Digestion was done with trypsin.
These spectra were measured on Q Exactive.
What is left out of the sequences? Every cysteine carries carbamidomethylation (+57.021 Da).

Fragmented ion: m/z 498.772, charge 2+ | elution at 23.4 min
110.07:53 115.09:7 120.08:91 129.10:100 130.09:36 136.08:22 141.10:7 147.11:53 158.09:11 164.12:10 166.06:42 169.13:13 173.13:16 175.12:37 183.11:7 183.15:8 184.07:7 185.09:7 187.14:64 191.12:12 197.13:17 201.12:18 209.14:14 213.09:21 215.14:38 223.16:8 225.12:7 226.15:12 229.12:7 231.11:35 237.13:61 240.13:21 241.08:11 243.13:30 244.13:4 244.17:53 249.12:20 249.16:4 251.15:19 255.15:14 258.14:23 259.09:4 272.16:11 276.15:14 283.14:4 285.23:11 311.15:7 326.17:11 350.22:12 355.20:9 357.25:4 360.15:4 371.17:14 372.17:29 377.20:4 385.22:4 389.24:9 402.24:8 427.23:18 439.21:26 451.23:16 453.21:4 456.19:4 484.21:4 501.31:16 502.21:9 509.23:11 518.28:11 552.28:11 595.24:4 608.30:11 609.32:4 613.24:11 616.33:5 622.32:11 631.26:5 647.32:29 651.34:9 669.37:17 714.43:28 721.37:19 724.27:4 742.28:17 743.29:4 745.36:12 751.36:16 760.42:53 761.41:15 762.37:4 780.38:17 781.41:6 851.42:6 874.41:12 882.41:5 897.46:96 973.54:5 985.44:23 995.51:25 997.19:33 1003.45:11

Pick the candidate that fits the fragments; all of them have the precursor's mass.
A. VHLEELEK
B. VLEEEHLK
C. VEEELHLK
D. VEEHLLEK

VHLEELEK, listed as A. Count the b and y ions that match: 10 for A, 2 for B, 3 for C and 6 for D.

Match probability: 99%
Fragment assignments:
110.07	imm. H
129.10	y1-18
130.09	y1-17
147.11	y1
209.14	a2
237.13	b2
240.13	b4^2
258.14	y2-18
276.15	y2
350.22	b3
372.17	int. LEE
389.24	y3
509.23	int. HLEE
518.28	y4
608.30	b5
647.32	y5
897.46	y7
Probable co-eluting peptide: FAEVVYDR, 2+, precursor 499.75. Ions: y1 175.12, y3 453.21, y4 552.28, y5 651.34, y6 780.38, y7 851.42